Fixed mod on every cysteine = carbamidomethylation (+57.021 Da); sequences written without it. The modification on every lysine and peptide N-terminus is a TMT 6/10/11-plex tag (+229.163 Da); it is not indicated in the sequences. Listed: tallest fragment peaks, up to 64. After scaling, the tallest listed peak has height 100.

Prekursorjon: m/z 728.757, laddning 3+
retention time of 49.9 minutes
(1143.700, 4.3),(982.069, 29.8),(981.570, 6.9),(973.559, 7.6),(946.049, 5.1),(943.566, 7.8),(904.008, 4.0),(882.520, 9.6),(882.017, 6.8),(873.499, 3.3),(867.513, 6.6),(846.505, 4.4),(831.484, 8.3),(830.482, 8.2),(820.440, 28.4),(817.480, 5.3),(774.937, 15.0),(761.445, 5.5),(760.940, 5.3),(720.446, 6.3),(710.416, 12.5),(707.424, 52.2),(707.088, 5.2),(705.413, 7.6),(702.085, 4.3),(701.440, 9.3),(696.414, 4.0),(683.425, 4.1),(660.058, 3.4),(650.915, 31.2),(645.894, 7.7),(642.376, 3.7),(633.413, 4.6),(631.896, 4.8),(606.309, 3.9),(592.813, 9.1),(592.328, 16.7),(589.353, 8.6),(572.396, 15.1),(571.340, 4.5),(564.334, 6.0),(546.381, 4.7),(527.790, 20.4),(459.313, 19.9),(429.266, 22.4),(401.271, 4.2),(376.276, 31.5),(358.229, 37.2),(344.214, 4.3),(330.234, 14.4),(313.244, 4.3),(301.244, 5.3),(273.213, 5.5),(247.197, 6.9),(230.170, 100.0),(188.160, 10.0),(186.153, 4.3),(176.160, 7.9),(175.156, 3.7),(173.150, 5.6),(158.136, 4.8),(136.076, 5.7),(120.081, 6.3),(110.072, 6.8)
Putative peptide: QAYIDKLEELM[Oxidation]K (prob. 0.99)
Share of listed intensity explained: 60%; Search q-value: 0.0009; Protein match: Heat shock protein 105 kDa (Hsph1, Q61699); Position in protein: 687-698
Assigned peaks:
(1143.700, 4.3) "unassigned",(982.069, 29.8) "unassigned",(981.570, 6.9) "unassigned",(973.559, 7.6) "unassigned",(946.049, 5.1) "unassigned",(943.566, 7.8) "y6-CH4SO",(904.008, 4.0) "unassigned",(882.520, 9.6) "unassigned",(882.017, 6.8) "unassigned",(873.499, 3.3) "unassigned",(867.513, 6.6) "unassigned",(846.505, 4.4) "unassigned",(831.484, 8.3) "b10^2",(830.482, 8.2) "y5-CH4SO",(820.440, 28.4) "b5",(817.480, 5.3) "unassigned",(774.937, 15.0) "b9^2",(761.445, 5.5) "unassigned",(760.940, 5.3) "unassigned",(720.446, 6.3) "unassigned",(710.416, 12.5) "b8^2",(707.424, 52.2) "parent-CH4SO^3",(707.088, 5.2) "unassigned",(705.413, 7.6) "b4",(702.085, 4.3) "unassigned",(701.440, 9.3) "y4-CH4SO",(696.414, 4.0) "unassigned",(683.425, 4.1) "unassigned",(660.058, 3.4) "unassigned",(650.915, 31.2) "unassigned",(645.894, 7.7) "b7^2",(642.376, 3.7) "unassigned",(633.413, 4.6) "unassigned",(631.896, 4.8) "unassigned",(606.309, 3.9) "unassigned",(592.813, 9.1) "unassigned",(592.328, 16.7) "b3",(589.353, 8.6) "b6^2",(572.396, 15.1) "y3-CH4SO",(571.340, 4.5) "unassigned",(564.334, 6.0) "a3",(546.381, 4.7) "unassigned",(527.790, 20.4) "unassigned",(459.313, 19.9) "y2-CH4SO",(429.266, 22.4) "b2",(401.271, 4.2) "a2",(376.276, 31.5) "y1",(358.229, 37.2) "b1",(344.214, 4.3) "unassigned",(330.234, 14.4) "a1",(313.244, 4.3) "unassigned",(301.244, 5.3) "unassigned",(273.213, 5.5) "unassigned",(247.197, 6.9) "unassigned",(230.170, 100.0) "cleaved tag",(188.160, 10.0) "unassigned",(186.153, 4.3) "unassigned",(176.160, 7.9) "unassigned",(175.156, 3.7) "unassigned",(173.150, 5.6) "unassigned",(158.136, 4.8) "unassigned",(136.076, 5.7) "imm. Y",(120.081, 6.3) "unassigned",(110.072, 6.8) "unassigned"

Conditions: In terms of species, the sample is from Mus musculus. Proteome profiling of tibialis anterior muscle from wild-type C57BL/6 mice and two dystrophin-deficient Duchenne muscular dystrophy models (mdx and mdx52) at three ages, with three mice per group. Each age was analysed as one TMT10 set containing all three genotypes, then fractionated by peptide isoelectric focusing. Conditions of this sample: strain: C57BL/6 background; material: tibialis anterior muscle; health: mixed: healthy and Duchenne muscular dystrophy models; multiplexed genotypes: wild type, mdx, mdx52 (3 mice each); fraction: IEF fraction 68. Digested with trypsin. The peptide ions were fragmented by HCD; the mass spectrometer was Q Exactive.